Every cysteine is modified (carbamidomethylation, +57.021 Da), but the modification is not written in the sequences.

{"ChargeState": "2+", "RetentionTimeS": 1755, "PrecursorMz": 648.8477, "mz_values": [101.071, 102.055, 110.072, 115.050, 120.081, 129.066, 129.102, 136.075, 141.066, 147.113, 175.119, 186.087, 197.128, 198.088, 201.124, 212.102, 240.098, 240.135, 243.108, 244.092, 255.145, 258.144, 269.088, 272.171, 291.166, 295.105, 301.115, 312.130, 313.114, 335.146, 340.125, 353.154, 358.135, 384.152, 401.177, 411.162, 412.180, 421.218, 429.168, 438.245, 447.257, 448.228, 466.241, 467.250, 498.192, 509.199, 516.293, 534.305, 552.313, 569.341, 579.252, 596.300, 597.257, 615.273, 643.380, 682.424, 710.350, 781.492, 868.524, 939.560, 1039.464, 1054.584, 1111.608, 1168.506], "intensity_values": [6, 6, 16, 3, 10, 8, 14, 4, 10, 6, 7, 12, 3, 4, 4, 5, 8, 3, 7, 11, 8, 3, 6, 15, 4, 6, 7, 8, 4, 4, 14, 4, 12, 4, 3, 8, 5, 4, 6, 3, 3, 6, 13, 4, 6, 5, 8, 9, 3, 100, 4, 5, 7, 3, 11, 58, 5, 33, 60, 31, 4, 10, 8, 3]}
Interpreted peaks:
mz,ion
175.12,y1 +R
272.17,y2 +P
569.34,y5 +PSL
682.42,y6 +L
781.49,y7 +V
868.52,y8 +S
939.56,y9 +A
1054.58,y10 +D
1111.61,y11 +G
115.05,b2 +GG
186.09,b3 +A
243.11,b4 +G
358.14,b5 +D
429.17,b6 +A
615.27,b8 +SV
255.15,y2-NH3
552.31,y5-NH3
340.13,b5-H2O
411.16,b6-H2O
498.19,b7-H2O
597.26,b8-H2O
710.35,b9-H2O
401.18,a6
101.07,internal GA-CO
129.07,internal GA
201.12,internal SL
240.14,internal ASV-H2O
244.09,internal AGD
258.14,internal ASV
301.12,internal GAGD
Match: GGAGDASVLPSLPR
Reliability: secure
Modifications: none | Chemical formula: C55H93N17O19 | Calculated mass: 1295.6834 Da | Mass error: -1.9 ppm | Neutral mass: 1295.681 Da

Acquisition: Source species: Homo sapiens. Conditions of this sample: run type: fraction series; strain: Hep3B; material: cells; health: hepatocellular carcinoma; method: Q Exactive, data-dependent LC-MS/MS; fraction: fraction 5. Fragmentation | HCD.